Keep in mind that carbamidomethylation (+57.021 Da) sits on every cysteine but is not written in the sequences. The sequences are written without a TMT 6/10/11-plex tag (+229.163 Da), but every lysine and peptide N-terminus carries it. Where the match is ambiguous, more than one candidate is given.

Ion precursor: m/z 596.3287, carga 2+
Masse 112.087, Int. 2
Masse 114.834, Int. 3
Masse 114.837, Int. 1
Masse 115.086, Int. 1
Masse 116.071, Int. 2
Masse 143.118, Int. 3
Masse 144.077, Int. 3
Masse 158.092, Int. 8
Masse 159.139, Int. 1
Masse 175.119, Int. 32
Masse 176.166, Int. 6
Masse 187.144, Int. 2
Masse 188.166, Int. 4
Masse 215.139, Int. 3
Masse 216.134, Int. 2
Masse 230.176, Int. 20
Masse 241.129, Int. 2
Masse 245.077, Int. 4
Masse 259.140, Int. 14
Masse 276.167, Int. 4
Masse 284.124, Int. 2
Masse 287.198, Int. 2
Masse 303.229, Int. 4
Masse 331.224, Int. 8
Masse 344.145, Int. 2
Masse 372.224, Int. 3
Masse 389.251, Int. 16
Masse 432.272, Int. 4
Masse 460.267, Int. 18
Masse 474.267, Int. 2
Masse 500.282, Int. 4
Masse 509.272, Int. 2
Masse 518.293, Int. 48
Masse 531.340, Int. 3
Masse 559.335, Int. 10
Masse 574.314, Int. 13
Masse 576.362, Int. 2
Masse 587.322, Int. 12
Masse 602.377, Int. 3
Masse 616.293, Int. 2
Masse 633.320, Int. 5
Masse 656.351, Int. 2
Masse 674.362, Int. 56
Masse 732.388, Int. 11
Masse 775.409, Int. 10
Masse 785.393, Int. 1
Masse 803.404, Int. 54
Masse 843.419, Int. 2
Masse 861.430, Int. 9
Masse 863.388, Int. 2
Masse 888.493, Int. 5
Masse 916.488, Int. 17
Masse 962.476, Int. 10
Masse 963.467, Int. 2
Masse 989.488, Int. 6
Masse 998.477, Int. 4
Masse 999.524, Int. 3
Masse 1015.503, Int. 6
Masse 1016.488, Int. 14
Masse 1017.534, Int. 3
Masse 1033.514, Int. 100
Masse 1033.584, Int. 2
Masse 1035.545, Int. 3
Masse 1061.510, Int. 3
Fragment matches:
175.119,y1
276.167,y2
389.251,y3
518.293,y4
633.320,y5
732.388,y6
861.430,y7
331.224,b1
460.267,b2
559.335,b3
674.362,b4
803.404,b5
916.488,b6
1017.534,b7
158.092,y1-NH3
259.140,y2-NH3
372.224,y3-NH3
500.282,y4-H2O
616.293,y5-NH3
843.419,y7-H2O
656.351,b4-H2O
785.393,b5-H2O
999.524,b7-H2O
432.272,a2
531.340,a3
775.409,a5
888.493,a6
587.322,parent-H2O²⁺
187.144,internal LT-CO
215.139,internal LT
245.077,internal DE
344.145,internal EVD
112.087,immonium R-NH3
Peptide: TEVDELTR
Confidence: 0.99
Next best: nothing close
Modifications: only the fixed ones; Calculated mass: 1190.6346 Da; Bonds covered: 7 of 7; Protein match: Uncharacterized protein YbeL (ybeL, P0AAU1); Residues: 46-53; Protein's organism: Escherichia coli; Residues whose order the peaks leave open: none

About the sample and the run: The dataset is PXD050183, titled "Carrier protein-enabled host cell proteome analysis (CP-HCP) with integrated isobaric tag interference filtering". Sample from Escherichia coli. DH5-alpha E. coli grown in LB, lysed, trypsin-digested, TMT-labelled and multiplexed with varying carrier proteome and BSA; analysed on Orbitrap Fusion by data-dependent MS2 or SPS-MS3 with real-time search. Sample conditions: strain: DH5-alpha; material: cell lysate digest; medium: LB broth. Digested with trypsin. Instrument used: Orbitrap Fusion. Fragmentation used: HCD.